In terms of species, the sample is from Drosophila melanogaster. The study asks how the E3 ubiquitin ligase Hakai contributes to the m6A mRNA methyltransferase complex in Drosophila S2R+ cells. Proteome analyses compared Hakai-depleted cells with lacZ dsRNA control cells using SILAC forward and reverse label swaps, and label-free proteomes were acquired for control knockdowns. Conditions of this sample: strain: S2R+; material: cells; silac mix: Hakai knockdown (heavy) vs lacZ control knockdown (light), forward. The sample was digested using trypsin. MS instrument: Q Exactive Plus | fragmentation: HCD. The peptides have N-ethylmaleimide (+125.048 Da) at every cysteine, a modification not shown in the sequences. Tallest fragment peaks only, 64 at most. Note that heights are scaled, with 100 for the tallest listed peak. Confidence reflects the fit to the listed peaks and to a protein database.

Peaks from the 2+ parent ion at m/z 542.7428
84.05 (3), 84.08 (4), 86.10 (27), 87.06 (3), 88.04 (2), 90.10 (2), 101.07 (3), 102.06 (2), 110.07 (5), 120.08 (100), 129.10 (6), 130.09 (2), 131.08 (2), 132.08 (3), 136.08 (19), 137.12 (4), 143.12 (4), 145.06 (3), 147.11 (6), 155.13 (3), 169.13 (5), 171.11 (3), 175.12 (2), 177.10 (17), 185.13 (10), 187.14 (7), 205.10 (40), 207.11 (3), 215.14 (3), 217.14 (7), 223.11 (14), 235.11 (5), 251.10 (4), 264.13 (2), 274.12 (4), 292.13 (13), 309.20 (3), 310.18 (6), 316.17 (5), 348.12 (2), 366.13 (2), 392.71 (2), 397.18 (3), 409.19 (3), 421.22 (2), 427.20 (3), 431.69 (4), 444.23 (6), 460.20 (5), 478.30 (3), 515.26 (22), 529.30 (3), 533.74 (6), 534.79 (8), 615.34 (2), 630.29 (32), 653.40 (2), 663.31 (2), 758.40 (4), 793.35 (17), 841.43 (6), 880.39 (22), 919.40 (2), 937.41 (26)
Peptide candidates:
* FGSYDAQMR(+10.01) (confidence 99%)
Modified residues: a heavy SILAC label on R9; Monoisotopic mass: 1083.4683 Da; Error: +2.5 ppm; Bonds covered: 8 of 8; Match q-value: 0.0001; From protein: TAR DNA-binding protein 43 (TBPH, Q8SXP8); Residues: 155-163; Protein's organism: Drosophila melanogaster; Order not fixed by the main ion series: none
Fragment ions: immonium F 120.08; b2 205.10; y5 630.29; y8 937.41; y4 515.26; y7 880.39; immonium Y 136.08; y6 793.35; a2 177.10; internal-SY-CO 223.11; b3 292.13; y1 185.13; prec-H2O²⁺ 533.74; y3 444.23; y2 316.17; y8-H2O²⁺ 460.20; y7-H2O²⁺ 431.69; b3-H2O 274.12; internal-SY 251.10; immonium Q 101.07; immonium Q-NH3 84.05; internal-GS 145.06; y6²⁺ 397.18; y3-NH3 427.20; y8-H2O 919.40; a3 264.13; internal-SYD-H2O 348.12; internal-SYD 366.13; immonium D 88.04